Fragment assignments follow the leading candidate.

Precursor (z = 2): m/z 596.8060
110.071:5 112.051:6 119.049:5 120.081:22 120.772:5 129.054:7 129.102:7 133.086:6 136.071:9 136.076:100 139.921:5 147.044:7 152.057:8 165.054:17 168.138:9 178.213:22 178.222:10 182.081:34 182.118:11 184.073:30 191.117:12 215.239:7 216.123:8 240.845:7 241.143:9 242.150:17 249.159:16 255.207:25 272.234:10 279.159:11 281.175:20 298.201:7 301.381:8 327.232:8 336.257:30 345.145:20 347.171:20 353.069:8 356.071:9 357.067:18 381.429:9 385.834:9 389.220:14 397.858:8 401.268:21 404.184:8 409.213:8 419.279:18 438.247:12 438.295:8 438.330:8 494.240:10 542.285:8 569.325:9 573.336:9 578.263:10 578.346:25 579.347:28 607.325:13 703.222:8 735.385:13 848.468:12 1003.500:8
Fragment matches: 120.081 imm F | 136.076 imm Y | 182.081 y1 | 191.117 a2 | 345.145 y2 | 347.171 b3 | 389.220 QFL internal | 494.240 b4 | 607.325 b5 | 735.385 b6 | 848.468 b7
Interpretation: AFQFLQLYY (confidence 99%)
Mods: none
Theoretical neutral mass: 1191.5964 Da
Share of listed intensity explained: 31%
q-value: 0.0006
Protein: Cyclin-G1 (CCNG1, P51959)
Measured neutral mass: 1191.597 Da
Residues whose order the peaks leave open: A1-Q3

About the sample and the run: This sample is of Homo sapiens origin. The experiment did not involve protease digestion of the sample. Precursors were fragmented using HCD; instrument: Orbitrap Fusion Lumos.